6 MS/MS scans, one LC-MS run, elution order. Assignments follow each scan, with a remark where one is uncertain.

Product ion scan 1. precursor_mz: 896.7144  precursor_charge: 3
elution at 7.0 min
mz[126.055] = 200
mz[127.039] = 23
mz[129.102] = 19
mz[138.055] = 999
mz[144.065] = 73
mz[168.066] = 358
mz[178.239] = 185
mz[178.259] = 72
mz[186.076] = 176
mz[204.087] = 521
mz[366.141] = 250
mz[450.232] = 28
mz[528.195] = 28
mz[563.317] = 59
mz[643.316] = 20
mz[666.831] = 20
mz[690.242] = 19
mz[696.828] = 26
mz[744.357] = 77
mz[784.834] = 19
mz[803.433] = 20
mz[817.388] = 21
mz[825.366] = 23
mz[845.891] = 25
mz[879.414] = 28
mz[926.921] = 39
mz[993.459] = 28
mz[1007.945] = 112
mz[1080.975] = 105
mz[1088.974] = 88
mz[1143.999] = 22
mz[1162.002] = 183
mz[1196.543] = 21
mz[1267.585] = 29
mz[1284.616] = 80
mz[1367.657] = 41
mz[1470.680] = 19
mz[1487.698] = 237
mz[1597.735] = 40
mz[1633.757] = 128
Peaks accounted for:
138.06: ox HexNAc fragment
144.07: ox HexNAc fragment
168.07: ox HexNAc-2H2O
186.08: ox HexNAc-H2O
204.09: ox HexNAc
366.14: ox HexHexNAc
450.23: y4
528.20: ox Hex2HexNAc
563.32: y5
744.36: Y1++
817.39: b7-H2O
845.89: Y2++
879.41: y8
926.92: Y3++
993.46: y9
1007.95: Y4++
1088.97: Y5++
1284.62: Y0
1487.70: Y1
1633.76: Y1+Fuc
Potential peptides: {"YKN[+1403.5073]NSDISSTR": "very likely, 90%"}
Modified residues: an N-glycan of composition HexNAc3Hex4Fuc1 on N3
Molecular formula: C106H174N20O60
Intensity explained: 75%
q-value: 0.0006

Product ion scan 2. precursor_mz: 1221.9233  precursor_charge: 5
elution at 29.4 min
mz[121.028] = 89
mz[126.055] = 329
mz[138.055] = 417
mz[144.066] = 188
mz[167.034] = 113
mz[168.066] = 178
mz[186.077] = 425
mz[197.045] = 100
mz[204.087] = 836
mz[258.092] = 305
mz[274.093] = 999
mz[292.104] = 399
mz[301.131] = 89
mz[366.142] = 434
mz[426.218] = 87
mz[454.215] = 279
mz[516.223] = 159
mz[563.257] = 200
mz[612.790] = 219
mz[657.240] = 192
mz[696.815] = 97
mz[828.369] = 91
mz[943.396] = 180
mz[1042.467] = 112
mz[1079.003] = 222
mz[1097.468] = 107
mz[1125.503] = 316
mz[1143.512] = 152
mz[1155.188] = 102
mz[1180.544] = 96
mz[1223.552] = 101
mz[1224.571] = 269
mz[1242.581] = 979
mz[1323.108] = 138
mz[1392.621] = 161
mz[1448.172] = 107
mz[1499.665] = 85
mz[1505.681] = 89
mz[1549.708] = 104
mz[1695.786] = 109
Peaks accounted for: no ion series assigned
Potential peptides: no reliable match

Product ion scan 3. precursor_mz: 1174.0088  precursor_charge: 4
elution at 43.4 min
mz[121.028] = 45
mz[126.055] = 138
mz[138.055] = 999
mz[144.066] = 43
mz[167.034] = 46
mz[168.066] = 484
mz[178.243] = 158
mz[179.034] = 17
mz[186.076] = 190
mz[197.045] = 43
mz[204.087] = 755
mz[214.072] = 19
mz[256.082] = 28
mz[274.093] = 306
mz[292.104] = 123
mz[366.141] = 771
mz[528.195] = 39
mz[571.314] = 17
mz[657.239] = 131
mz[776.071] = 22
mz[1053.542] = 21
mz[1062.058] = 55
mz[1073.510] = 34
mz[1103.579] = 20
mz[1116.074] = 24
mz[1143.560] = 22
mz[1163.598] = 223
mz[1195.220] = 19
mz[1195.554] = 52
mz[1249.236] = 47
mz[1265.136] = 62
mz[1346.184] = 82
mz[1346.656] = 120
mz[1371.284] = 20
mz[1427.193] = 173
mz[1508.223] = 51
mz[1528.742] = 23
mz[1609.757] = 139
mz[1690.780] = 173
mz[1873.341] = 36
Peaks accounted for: no ion series assigned
Potential peptides: none found

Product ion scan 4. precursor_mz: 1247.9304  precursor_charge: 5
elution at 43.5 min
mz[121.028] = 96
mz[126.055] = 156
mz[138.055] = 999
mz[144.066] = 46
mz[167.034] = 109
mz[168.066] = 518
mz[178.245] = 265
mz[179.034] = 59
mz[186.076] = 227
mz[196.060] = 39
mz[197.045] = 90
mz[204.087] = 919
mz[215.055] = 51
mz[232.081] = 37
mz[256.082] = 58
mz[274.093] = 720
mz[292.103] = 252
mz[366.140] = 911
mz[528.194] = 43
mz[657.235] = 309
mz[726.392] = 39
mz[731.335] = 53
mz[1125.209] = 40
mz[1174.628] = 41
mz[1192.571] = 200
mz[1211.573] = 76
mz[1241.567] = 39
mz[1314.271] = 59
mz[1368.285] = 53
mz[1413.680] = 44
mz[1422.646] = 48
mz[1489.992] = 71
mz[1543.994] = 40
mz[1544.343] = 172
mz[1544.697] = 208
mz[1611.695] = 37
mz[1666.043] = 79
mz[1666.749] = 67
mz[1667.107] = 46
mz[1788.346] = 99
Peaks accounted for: no ion series assigned
Potential peptides: none found

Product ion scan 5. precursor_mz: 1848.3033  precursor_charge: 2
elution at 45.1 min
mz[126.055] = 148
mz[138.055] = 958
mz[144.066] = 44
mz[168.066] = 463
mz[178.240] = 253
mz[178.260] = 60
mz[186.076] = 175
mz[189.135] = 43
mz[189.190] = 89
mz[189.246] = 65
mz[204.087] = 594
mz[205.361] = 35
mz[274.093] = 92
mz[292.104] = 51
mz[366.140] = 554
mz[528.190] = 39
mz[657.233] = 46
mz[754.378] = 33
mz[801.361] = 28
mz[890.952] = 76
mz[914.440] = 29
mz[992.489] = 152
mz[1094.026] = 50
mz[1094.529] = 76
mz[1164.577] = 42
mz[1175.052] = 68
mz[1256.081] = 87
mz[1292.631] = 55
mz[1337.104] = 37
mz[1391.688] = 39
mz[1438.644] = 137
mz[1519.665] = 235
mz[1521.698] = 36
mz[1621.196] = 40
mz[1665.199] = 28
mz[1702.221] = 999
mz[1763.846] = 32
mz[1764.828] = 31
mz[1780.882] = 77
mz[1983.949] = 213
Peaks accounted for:
138.06: ox HexNAc fragment
144.07: ox HexNAc fragment
168.07: ox HexNAc-2H2O
186.08: ox HexNAc-H2O
204.09: ox HexNAc
274.09: ox NeuAc-H2O
292.10: ox NeuAc
366.14: ox HexHexNAc
528.19: ox Hex2HexNAc
657.23: ox HexHexNAcNeuAc
754.38: y6
801.36: b7
890.95: Y0++
914.44: b8
992.49: Y1++
1094.03: Y2++
1094.53: Y2++ M+1
1164.58: b10
1175.05: Y3++
1256.08: Y4++
1292.63: b11
1337.10: Y5++
1780.88: Y0
1983.95: Y1
Potential peptides: {"DLQSLEDILHQVEN[+1913.6770]K with an M+1 precursor": "very likely, 90%"}
Modified residues: an N-glycan of composition HexNAc4Hex5NeuAc1 on N14
Molecular formula: C149H244N26O81
Intensity explained: 64%
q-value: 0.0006

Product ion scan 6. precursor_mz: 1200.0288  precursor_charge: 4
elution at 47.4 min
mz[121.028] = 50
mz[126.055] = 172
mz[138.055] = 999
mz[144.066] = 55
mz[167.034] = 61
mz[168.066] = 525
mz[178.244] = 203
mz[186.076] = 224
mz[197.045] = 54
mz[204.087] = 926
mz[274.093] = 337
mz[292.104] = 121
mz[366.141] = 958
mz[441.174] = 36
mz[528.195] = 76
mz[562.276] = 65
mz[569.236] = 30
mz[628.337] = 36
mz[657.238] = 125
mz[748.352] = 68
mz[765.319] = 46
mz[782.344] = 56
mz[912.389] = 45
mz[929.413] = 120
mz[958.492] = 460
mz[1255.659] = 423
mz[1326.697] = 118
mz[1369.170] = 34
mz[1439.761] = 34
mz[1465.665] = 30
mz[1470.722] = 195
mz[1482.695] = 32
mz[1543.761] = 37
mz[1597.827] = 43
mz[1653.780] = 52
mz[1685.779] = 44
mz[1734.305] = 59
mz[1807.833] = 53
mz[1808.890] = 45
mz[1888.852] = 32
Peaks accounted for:
138.06: ox HexNAc fragment
144.07: ox HexNAc fragment
168.07: ox HexNAc-2H2O
186.08: ox HexNAc-H2O
204.09: ox HexNAc
274.09: ox NeuAc-H2O
292.10: ox NeuAc
366.14: ox HexHexNAc
441.17: PNND internal
528.20: ox Hex2HexNAc
562.28: y5
569.24: PNNDQ internal
628.34: y11++
657.24: ox HexHexNAcNeuAc
748.35: y6
765.32: b7-NH3
782.34: b7
912.39: b8-NH3
929.41: b8
958.49: y8
1255.66: y11
1326.70: y12
1369.17: Y0++
1465.67: b14-NH3
1470.72: Y1++
1482.70: b14
1543.76: Y1+Fuc++
1734.31: Y4++
Potential peptides: {"NPNNDQVFPN[+2059.7349]GTLAPSIPIWGGSWR": "very likely, 90%"}
Modified residues: an N-glycan of composition HexNAc4Hex5Fuc1NeuAc1 on N10
Molecular formula: C203H310N40O93
Intensity explained: 88%
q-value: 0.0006

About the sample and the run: Organism: Homo sapiens. The sample: material: blood plasma, purified IgG; clinical group: prostate carcinoma; extract: HILIC N-glycopeptide enrichment. Digestion of the proteins employed trypsin. Fragmentation was carried out by HCD, with Orbitrap Fusion Lumos as the instrument.